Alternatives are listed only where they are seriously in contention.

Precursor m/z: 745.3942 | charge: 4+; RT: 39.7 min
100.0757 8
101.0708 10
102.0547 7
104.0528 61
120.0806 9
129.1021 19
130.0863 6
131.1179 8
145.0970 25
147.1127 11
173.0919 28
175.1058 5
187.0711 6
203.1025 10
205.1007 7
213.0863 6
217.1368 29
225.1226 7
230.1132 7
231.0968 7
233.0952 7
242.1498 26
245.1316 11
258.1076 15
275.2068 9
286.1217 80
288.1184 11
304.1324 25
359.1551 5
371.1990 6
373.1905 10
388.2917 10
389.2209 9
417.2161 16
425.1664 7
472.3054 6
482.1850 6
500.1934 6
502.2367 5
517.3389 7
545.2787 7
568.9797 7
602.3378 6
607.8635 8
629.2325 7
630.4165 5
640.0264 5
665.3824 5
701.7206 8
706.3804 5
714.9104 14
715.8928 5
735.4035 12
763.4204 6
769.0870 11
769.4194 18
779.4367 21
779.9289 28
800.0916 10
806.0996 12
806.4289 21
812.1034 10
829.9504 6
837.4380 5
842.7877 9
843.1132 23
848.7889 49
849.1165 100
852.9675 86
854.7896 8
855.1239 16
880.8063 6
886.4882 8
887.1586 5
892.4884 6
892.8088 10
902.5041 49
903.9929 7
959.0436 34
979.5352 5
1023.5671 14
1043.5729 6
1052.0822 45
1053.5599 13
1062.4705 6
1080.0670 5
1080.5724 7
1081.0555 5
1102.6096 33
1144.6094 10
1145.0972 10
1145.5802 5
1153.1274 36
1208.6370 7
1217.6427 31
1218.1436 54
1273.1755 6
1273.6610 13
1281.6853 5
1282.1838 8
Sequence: ATMLQETTGELVFEVDRDANKIEIKK [99%]
PTMs: none
Elemental formula: C129H216N34O44S
Monoisotopic mass: 2977.5430 Da
Error: +1.6 ppm
Intensity explained: 71%
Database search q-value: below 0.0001
Protein's organism: Akkermansia muciniphila
Precursor neutral mass: 2977.548 Da
Order not fixed by the main ion series: A1-T2, R17-D18, A19-K21
Labelled peaks:
147.11 → y1
275.21 → y2
388.29 → y3
517.34 → y4
630.42 → y5
472.31 → y8++
607.86 → y10++
665.38 → y11++
714.91 → y12++
779.44 → y13++
852.97 → y14++
568.98 → y14+++
902.50 → y15++
959.04 → y16++
1023.57 → y17++
1052.08 → y18++
701.72 → y18+++
1102.61 → y19++
735.40 → y19+++
1153.13 → y20++
769.09 → y20+++
1217.64 → y21++
812.10 → y21+++
1281.69 → y22++
854.79 → y22+++
892.49 → y23+++
173.09 → b2
304.13 → b3
417.22 → b4
545.28 → b5
1062.47 → b10
129.10 → y1-H2O
130.09 → y1-NH3
1043.57 → y18-NH3++
1144.61 → y20-NH3++
1208.64 → y21-H2O++
1273.18 → y22-NH3++
286.12 → b3-H2O
145.10 → a2
389.22 → a4
187.07 → int. GE
203.10 → int. TT
205.10 → int. TM-CO
213.09 → int. ET-H2O
217.14 → int. ML-CO
230.11 → int. QE-CO
231.10 → int. ET
233.10 → int. TM
242.15 → int. LQ
245.13 → int. ML
258.11 → int. QE
288.12 → int. TGE
359.16 → int. QET
373.19 → int. MLQ
502.24 → int. MLQE
101.07 → Imm-Q
102.05 → Imm-E
104.05 → Imm-M
120.08 → Imm-F
769.42 → y20+++ 13C
855.12 → y22+++ 13C
1218.14 → y21++ 13C
1282.18 → y22++ 13C

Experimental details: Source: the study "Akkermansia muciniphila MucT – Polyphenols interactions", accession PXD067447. This sample is of Akkermansia muciniphila ATCC BAA-835 origin. Experimental condition: strain: MucT (ATCC BAA-835); material: cells; medium: basal medium; treatment: vehicle control; time: 12 h. For digestion, trypsin was used. MS/MS on Orbitrap Exploris 480, fragmentation by HCD.